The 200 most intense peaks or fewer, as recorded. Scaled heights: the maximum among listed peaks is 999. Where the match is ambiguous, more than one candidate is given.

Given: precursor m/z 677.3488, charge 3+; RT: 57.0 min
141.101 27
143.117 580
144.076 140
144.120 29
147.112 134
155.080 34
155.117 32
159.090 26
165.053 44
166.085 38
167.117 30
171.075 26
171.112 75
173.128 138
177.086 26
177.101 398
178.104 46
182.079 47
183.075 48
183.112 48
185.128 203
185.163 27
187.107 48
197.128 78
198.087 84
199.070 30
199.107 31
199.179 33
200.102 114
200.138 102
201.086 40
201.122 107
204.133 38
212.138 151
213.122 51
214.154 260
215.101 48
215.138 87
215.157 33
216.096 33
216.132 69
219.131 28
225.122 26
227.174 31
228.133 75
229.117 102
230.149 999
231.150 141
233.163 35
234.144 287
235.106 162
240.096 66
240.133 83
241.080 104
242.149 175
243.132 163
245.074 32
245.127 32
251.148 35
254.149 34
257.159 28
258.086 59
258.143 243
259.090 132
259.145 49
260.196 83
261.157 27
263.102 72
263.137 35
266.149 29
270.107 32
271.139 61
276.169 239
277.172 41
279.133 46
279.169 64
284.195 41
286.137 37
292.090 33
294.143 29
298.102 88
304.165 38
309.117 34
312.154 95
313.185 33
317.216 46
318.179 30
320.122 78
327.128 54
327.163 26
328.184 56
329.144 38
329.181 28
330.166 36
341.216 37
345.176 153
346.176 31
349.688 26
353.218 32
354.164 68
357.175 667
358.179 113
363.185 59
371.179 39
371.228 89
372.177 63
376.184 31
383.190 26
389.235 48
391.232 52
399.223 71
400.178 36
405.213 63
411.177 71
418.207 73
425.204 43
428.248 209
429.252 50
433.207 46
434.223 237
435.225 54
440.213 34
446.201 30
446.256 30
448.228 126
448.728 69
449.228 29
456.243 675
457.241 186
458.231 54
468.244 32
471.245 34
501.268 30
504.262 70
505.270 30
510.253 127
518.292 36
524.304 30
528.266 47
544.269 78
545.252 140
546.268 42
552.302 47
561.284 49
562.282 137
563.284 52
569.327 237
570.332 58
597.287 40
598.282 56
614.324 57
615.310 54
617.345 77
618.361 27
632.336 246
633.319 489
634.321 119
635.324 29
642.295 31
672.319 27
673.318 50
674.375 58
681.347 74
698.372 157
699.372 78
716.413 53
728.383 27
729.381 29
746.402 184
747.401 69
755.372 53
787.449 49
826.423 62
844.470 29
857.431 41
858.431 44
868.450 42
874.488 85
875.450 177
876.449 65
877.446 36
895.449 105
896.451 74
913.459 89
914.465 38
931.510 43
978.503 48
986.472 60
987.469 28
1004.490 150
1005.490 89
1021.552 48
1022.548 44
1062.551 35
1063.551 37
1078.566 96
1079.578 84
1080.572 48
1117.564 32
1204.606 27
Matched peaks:
147.112: y_1 +K
234.144: y_2 +S
363.185: y_3 +E
434.223: y_4 +A
562.282: y_5 +Q
633.319: y_6 +A
746.402: y_7 +L
875.450: y_8 +E
1004.490: y_9 +E
1117.564: y_10 +L
1204.606: y_11 +S
171.112: b_1 +(cam)-L
242.149: b_2 +A
357.175: b_3 +D
456.243: b_4 +V
569.327: b_5 +L
698.372: b_6 +E
826.423: b_7 +Q
913.459: b_8 +S
216.132: y_2-H2O
345.176: y_3-H2O
544.269: y_5-H2O
545.252: y_5-NH3
615.310: y_6-H2O
728.383: y_7-H2O
729.381: y_7-NH3
857.431: y_8-H2O
986.472: y_9-H2O
895.449: b_8-H2O
143.117: a_1
214.154: a_2
329.181: a_3
428.248: a_4
173.128: internal SL-CO
183.075: internal AE-H2O
183.112: internal SL-H2O
185.128: internal LA
187.107: internal DV-CO
198.087: internal QS-H2O
200.102: internal AQ
201.086: internal AE
201.122: internal SL
215.101: internal DV
215.138: internal LE-CO
216.096: internal QS
225.122: internal LE-H2O
241.080: internal EE-H2O
243.132: internal LE
259.090: internal EE
271.139: internal AQA
286.137: internal ADV
312.154: internal SLE-H2O
313.185: internal LAQ
328.184: internal DVL
329.144: internal QAE
330.166: internal SLE
354.164: internal LEE-H2O
372.177: internal LEE
399.223: internal ADVL
400.178: internal AQAE
144.120: a_1+i
215.157: a_2+i
346.176: y_3-H2O+i
358.179: b_3+i
429.252: a_4+i
435.225: y_4+i
563.284: y_5+i
570.332: b_5+i
634.321: y_6+i
635.324: y_6+2i
699.372: b_6+i
747.401: y_7+i
858.431: y_8-H2O+i
876.449: y_8+i
877.446: y_8+2i
896.451: b_8-H2O+i
914.465: b_8+i
987.469: y_9-H2O+i
1005.490: y_9+i
Putative peptide: (cam)-LADVLEQSLEELAQAESK
Assignment confidence: good
Close rivals: none
Modified residues: carbamidomethylation on the N-terminus; Elemental formula: C86H144N22O34; Matched intensity: 52%; Bonds covered: 17 of 17; Order not fixed by the main ion series: none

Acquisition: Digested with trypsin. The method of fragmentation was HCD.